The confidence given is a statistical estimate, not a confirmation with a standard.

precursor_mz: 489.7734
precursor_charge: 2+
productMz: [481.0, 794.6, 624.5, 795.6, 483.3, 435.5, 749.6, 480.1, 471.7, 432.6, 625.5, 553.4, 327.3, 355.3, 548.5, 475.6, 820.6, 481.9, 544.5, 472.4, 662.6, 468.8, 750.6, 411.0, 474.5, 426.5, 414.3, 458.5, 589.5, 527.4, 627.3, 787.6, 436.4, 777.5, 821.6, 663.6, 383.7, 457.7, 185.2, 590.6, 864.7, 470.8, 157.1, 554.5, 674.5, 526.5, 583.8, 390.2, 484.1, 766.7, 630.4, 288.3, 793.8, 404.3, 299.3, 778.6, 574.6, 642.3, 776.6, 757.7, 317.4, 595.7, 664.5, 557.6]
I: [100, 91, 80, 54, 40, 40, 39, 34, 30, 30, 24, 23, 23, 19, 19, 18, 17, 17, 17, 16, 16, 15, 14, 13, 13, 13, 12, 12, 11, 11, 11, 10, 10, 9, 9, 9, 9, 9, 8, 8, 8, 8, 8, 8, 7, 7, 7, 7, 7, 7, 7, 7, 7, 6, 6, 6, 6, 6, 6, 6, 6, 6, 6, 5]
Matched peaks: 481.0 [parent-H2O^2+], 435.5 [y3], 749.6 [y6], 548.5 [y4], 820.6 [y7], 544.5 [b6], 662.6 [y5], 750.6 [y6 isotope], 411.0 [y7^2+], 414.3 [b5-NH3], 527.4 [b6-NH3], 787.6 [b8-NH3], 436.4 [y3 isotope], 821.6 [y7 isotope], 663.6 [y5 isotope], 674.5 [b7-NH3], 526.5 [b6-H2O], 288.3 [y2], 299.3 [b4-H2O], 776.6 [a8], 317.4 [b4]
Interpretation: TGASNIFLR
Match confidence: firm, 99%
Elemental formula: C43H71N13O13; Monoisotopic mass: 977.5294 Da; Mass error: +2.9 ppm; Matched intensity: 34%; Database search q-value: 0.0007; Protein: Dipeptidylpeptidase IV N-terminal domain-containing protein (SELMODRAFT_121622, D8SPD4); Protein positions: 65-73; Species: Selaginella moellendorffii; Residues the ladder does not order: T1-G2, L8-R9

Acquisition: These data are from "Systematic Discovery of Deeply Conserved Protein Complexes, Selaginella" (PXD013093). Sample organism: Selaginella moellendorffii. The sample: run type: fraction series; material: green tissue; extract: native protein extract, size exclusion chromatography; fraction: SEC fraction 12. Digestion of the proteins employed trypsin. The mass spectrometer was Orbitrap Fusion Lumos. Fragments were measured at unit resolution, so match them within 0.5 m/z.